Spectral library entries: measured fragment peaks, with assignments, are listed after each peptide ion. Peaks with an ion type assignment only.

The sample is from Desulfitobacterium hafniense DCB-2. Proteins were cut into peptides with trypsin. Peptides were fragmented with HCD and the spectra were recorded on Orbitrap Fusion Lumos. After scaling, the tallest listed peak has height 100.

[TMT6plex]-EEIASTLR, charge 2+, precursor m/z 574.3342
102.056 5 immonium E
112.088 6 immonium R-NH3
158.094 23 y1-NH3
175.120 100 y1
187.146 12 TL-CO internal
215.141 11 TL internal
230.172 60 cleaved tag
271.179 21 y2-NH3
288.205 11 y2
331.221 18 a1
359.216 33 b1
372.227 7 y3-NH3
389.254 6 y3
459.260 6 y4-NH3
460.264 18 a2
476.287 7 y4
488.260 82 b2
547.324 15 y5
565.329 19 precursor-H2O++
601.345 63 b3
644.387 5 a4
660.409 32 y6
672.382 61 b4
731.420 9 a5
741.404 32 b5-H2O
759.414 52 b5
771.441 5 y7-H2O
789.452 38 y7
832.468 14 a6
842.452 48 b6-H2O
860.463 34 b6
955.536 7 b7-H2O
P(correct): 99%

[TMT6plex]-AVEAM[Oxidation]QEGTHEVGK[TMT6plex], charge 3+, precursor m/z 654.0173
110.072 57 immonium H
211.120 6 TH-CO internal
230.171 43 cleaved tag
239.115 13 TH internal
249.100 5 HE-H2O internal
258.110 5 QE internal
267.110 13 HE internal
273.214 11 a1
301.209 21 b1
372.284 10 a2
376.278 21 y1
399.740 22 y5++
400.278 15 b2
425.180 5 EGTH internal
433.300 93 y2
478.776 7 y7++
501.328 9 a3
529.322 41 b3
532.369 100 y3
572.365 5 a4
598.325 5 y9-H2O++
600.360 55 b4
632.683 20 precursor-CH4SO+++
643.402 10 y4-H2O
661.413 86 y4
683.397 24 b5-CH4SO
714.841 5 b11++
715.340 8 b11++ isotope
747.396 15 b5
798.472 23 y5
811.456 17 b6-CH4SO
899.518 5 y6
940.500 14 b7-CH4SO
956.543 14 y7
997.521 12 b8-CH4SO
1004.500 7 b7
1085.585 5 y8
1098.571 18 b9-CH4SO
1144.557 5 b9-H2O
1162.568 7 b9
P(correct): 99%

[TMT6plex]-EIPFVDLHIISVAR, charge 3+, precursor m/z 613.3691
110.072 83 immonium H
158.094 6 y1-NH3
159.114 3 SV-CO internal
175.121 29 y1
187.109 4 SV internal
199.182 4 II-CO internal
201.125 4 IS internal
215.105 3 VD internal
217.136 7 PF-CO internal
223.157 24 LH-CO internal
227.177 4 II internal
229.132 15 y2-NH3
230.172 12 cleaved tag
245.131 7 PF internal
246.158 4 y2
251.153 30 LH internal
258.147 3 SVA internal
296.200 4 IIS-H2O internal
314.211 3 IIS internal
328.201 4 y3-NH3
331.221 10 a1
344.200 3 PFV internal
345.228 4 y3
359.217 47 b1
364.238 10 LHI internal
366.181 7 DLH internal
398.249 18 y7++
415.234 5 y4-NH3
432.261 24 y4
444.307 19 a2
454.792 3 y8++
459.228 12 PFVD internal
472.302 100 b2
527.335 4 y5-H2O
528.319 3 y5-NH3
545.346 84 y5
569.356 9 b3
590.837 6 b8++
640.419 3 y6-H2O
658.430 82 y6
688.430 11 a4
709.371 3 PFVDLH internal
716.425 46 b4
787.499 5 a5
795.491 32 y7
815.495 9 b5
908.575 9 y8
930.522 94 b6
1015.611 3 a7
1023.604 15 y9
1043.607 34 b7
1122.672 5 y10
1366.795 4 y12
P(correct): 99%